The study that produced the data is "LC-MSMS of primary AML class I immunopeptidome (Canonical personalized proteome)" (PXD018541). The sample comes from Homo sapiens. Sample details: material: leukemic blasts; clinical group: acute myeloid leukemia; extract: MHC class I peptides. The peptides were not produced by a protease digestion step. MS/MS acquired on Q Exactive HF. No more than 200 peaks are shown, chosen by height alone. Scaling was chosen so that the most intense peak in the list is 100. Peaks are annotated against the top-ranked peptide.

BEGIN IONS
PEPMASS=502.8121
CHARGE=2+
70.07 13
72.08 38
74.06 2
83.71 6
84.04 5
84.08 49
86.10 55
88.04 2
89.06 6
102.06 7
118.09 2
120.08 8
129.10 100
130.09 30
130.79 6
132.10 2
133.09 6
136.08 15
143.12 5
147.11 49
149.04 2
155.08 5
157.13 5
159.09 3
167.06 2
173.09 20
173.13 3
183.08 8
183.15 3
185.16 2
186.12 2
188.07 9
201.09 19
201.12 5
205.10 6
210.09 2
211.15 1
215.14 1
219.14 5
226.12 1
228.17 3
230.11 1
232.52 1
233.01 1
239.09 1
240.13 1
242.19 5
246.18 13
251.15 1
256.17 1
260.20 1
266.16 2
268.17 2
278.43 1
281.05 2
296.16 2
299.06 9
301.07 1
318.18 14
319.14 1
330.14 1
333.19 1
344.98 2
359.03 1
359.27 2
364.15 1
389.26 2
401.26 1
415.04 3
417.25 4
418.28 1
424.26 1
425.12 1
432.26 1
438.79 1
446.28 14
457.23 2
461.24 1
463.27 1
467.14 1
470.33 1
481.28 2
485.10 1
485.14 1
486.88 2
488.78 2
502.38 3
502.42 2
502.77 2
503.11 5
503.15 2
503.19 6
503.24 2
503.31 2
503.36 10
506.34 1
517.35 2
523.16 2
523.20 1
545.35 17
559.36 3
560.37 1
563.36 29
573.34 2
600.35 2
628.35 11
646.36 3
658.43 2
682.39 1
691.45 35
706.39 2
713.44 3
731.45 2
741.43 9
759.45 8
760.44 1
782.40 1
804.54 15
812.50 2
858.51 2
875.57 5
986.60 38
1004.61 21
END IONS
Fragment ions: y1 +K (147.11), y2 +V (246.18), y3 +L (359.27), y4 +F (506.34), y5 +G (563.36), y6 +K (691.45), y7 +I (804.54), y8 +A (875.57), b2 +EA (201.09), b6 (646.36), b7 +L (759.45), b8 +V (858.51), y1-H2O (129.10), y1-NH3 (130.09), y2-H2O (228.17), b2-H2O (183.08), b3-H2O (296.16), b4-H2O (424.26), b5-H2O (481.28), b6-H2O (628.35), b7-H2O (741.43), a1 (102.06), a2 (173.09), parent (1004.61), int(KG) (186.12), int(GF) (205.10), int(IK) (242.19), int(GFL) (318.18), int(KGF) (333.19), int(GFLV) (417.25), int(IKGF) (446.28), imm. V (72.08), imm. E-H2O (84.04), imm. K-NH3 (84.08), imm. L/I (86.10), imm. F (120.08)
Match: EAIKGFLVK
Confidence: 99%
Other candidates: none found
PTMs: none; Monoisotopic mass: 1003.6066 Da; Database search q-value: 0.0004; Observed mass: 1003.610 Da; Order not fixed by the main ion series: none